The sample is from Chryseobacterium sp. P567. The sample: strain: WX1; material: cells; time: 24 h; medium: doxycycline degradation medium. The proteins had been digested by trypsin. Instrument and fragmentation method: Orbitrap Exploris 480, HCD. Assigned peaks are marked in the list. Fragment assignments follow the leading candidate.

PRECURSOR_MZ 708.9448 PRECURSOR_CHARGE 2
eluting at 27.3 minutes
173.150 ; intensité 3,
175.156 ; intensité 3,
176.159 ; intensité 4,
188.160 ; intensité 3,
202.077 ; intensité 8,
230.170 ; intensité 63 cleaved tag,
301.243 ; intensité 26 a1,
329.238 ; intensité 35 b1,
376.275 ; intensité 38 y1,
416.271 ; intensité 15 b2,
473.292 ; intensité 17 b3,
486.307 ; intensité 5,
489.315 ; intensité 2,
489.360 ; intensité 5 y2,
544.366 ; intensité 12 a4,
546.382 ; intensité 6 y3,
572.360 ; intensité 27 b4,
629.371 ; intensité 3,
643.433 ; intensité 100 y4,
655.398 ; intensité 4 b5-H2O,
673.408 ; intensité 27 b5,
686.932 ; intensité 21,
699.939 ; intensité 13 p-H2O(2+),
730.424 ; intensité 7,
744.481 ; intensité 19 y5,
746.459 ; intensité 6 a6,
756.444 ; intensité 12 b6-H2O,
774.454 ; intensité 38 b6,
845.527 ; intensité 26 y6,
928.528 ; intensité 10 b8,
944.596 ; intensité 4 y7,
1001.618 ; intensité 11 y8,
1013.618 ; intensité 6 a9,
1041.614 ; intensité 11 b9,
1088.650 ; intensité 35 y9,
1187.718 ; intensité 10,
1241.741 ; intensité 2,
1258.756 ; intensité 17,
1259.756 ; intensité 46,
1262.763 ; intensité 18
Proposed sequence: [+229.1629]-VSGVTTPGIK[+229.1629]
Est. probability: 0.99
Mass error: -0.2 ppm | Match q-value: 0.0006 | Order not fixed by the main ion series: none